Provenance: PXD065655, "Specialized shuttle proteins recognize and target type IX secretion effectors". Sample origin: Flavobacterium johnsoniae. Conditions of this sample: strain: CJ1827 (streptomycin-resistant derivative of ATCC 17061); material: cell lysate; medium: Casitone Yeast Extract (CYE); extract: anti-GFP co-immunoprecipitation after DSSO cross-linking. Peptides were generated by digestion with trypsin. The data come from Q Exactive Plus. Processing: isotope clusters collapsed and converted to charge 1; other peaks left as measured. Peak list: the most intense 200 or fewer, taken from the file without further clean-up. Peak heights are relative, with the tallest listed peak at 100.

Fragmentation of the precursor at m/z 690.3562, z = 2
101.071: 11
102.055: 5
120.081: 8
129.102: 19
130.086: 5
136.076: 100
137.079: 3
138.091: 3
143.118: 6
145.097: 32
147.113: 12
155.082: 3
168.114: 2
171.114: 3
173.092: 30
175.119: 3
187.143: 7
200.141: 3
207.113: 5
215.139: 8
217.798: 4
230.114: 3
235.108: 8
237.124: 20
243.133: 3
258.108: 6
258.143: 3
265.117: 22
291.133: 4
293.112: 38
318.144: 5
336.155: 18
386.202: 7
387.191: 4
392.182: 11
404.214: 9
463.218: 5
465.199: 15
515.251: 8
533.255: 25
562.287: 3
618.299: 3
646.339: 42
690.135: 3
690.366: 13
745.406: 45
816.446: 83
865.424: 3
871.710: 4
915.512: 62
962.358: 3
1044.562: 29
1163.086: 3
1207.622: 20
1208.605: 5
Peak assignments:
m/z 147.113: y1 +K
m/z 404.214: y3 +QE
m/z 533.255: y4 +E
m/z 646.339: y5 +L
m/z 745.406: y6 +V
m/z 816.446: y7 +A
m/z 915.512: y8 +V
m/z 1044.562: y9 +E
m/z 1207.622: y10 +Y
m/z 173.092: b2 +TA
m/z 336.155: b3 +Y
m/z 465.199: b4 +E
m/z 129.102: y1-H2O
m/z 130.086: y1-NH3
m/z 258.143: y2-H2O
m/z 386.202: y3-H2O
m/z 387.191: y3-NH3
m/z 515.251: y4-H2O
m/z 155.082: b2-H2O
m/z 318.144: b3-H2O
m/z 145.097: a2
m/z 143.118: internal VA-CO
m/z 171.114: internal VA
m/z 207.113: internal AY-CO
m/z 215.139: internal LE-CO
m/z 230.114: internal EQ-CO
m/z 235.108: internal AY
m/z 243.133: internal LE
m/z 258.108: internal EQ
m/z 265.117: internal YE-CO
m/z 293.112: internal YE
m/z 392.182: internal YEV
m/z 463.218: internal AYEV
m/z 101.071: Imm-Q
m/z 102.055: Imm-E
m/z 136.076: Imm-Y
m/z 137.079: Imm-Y 13C
Putative peptide: TAYEVAVLEQEK
Est. probability: 99%
Modified residues: none
Chemical formula: C61H98N14O22
Calculated monoisotopic mass: 1378.6980 Da
Bond coverage: 9 of 11
Measured neutral mass: 1378.698 Da